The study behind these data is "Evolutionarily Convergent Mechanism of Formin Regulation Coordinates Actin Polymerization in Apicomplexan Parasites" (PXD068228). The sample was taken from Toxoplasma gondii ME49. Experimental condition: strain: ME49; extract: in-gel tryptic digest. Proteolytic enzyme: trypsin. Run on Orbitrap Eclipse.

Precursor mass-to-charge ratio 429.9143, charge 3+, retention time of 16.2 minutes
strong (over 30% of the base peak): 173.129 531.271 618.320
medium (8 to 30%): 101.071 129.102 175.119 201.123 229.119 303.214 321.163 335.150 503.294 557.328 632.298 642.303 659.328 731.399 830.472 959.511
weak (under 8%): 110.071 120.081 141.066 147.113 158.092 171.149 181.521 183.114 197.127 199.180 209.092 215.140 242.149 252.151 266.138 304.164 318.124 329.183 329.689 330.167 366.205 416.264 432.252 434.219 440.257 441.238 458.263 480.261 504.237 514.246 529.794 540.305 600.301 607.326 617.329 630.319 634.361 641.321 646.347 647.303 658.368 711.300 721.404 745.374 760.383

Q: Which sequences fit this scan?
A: KTVEVLDAEKR
Reliability: 99%

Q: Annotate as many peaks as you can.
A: [(175.119, "y1+"), (303.214, "y2+"), (432.252, "y3+"), (503.294, "y4+"), (252.151, "y4++"), (618.320, "y5+"), (731.399, "y6+"), (366.205, "y6++"), (830.472, "y7+"), (959.511, "y8+"), (480.261, "y8++"), (529.794, "y9++"), (458.263, "b4+"), (557.328, "b5+"), (158.092, "y1-NH3+"), (441.238, "b4-NH3+"), (540.305, "b5-NH3+"), (329.183, "int. AEK"), (330.167, "int. TVE")]

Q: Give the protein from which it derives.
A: Uncharacterized protein (TGME49_217680, S8EUV4), residues 1784 to 1794.